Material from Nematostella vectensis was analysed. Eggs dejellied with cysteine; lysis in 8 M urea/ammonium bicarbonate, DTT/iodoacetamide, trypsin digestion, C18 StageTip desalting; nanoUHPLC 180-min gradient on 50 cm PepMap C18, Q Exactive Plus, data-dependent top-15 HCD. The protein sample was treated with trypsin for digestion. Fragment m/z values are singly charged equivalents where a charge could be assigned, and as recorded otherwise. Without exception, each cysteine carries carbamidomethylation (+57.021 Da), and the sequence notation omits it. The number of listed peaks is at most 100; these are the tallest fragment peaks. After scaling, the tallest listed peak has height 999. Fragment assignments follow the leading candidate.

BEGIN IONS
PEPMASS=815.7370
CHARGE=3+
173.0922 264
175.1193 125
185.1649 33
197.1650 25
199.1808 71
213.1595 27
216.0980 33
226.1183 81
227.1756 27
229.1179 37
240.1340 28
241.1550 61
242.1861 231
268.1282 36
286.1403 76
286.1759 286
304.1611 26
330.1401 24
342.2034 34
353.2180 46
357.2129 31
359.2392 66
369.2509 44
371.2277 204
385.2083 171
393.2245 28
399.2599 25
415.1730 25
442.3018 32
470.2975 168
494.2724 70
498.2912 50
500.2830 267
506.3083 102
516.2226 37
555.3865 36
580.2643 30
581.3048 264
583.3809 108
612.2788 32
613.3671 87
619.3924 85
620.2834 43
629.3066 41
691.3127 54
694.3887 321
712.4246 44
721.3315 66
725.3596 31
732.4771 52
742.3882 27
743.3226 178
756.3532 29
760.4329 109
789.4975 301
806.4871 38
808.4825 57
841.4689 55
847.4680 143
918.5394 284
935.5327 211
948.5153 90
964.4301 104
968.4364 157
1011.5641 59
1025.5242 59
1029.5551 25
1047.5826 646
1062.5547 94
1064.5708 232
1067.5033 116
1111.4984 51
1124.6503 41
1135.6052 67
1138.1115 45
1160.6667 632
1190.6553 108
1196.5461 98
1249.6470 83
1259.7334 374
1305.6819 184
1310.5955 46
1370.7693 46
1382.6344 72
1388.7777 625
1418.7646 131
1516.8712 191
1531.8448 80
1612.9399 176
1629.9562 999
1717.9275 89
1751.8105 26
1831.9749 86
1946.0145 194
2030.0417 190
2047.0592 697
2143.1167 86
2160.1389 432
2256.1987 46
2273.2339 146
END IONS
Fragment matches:
y1+ +R 175.1193
y3+ +AF 393.2245
y4+ +T 494.2724
y5+ +S 581.3048
y6+ +L 694.3887
y8+ +QL 935.5327
y9+ +E 1064.5708
y10+ +A 1135.6052
y11+ +N 1249.6470
b5+ 580.2643
b6+ +Y 743.3226
b8+ +PQ 968.4364
b9+ +V 1067.5033
b10+ +E 1196.5461
b11+ +N 1310.5955
b12++ +A 691.3127
b15+ +EQL 1751.8105
ID: WAGHQYPQVENAEQLLSTAFR
P(correct): 99%
Chemical formula: C110H161N31O33
Calculated mass: 2444.1873 Da
Cleavages seen: 13 of 20
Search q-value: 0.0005
From protein: EF-hand domain-containing protein (NEMVEDRAFT_v1g247152, A7SSK5)
Position in protein: 122-142
Organism: Nematostella vectensis
Observed mass: 2444.189 Da